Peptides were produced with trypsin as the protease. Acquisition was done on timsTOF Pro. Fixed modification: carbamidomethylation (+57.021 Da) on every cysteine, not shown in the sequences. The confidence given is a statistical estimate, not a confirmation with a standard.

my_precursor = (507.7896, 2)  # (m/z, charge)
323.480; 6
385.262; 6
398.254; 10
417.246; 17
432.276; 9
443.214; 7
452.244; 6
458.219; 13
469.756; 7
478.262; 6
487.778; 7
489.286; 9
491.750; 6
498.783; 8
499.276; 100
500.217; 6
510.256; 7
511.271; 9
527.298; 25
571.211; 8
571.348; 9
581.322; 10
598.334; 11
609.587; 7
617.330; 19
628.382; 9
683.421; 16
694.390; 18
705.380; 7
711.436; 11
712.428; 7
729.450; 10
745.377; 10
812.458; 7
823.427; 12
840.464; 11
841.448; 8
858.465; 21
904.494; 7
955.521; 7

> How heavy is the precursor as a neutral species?
The expression (m/z − 1.00728) × 2 evaluates to 1013.565 Da.

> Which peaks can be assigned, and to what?
417.246 (y3), 617.330 (y5), 858.465 (y7), 398.254 (b3), 527.298 (b4), 598.334 (b5), 840.464 (b7), 841.448 (y7-NH3), 694.390 (b6-NH3), 823.427 (b7-NH3), 498.783 (p-H2O^2), 499.276 (p-NH3^2), 443.214 (internal EALE)

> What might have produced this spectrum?
RLQEALER
Match probability: 85%

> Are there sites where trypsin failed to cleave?
Missed sites: 1, after R1.

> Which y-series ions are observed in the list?
y3, y5 and y7.

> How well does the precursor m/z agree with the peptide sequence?
Compared with the calculated m/z (507.7882), the error amounts to +2.8 ppm.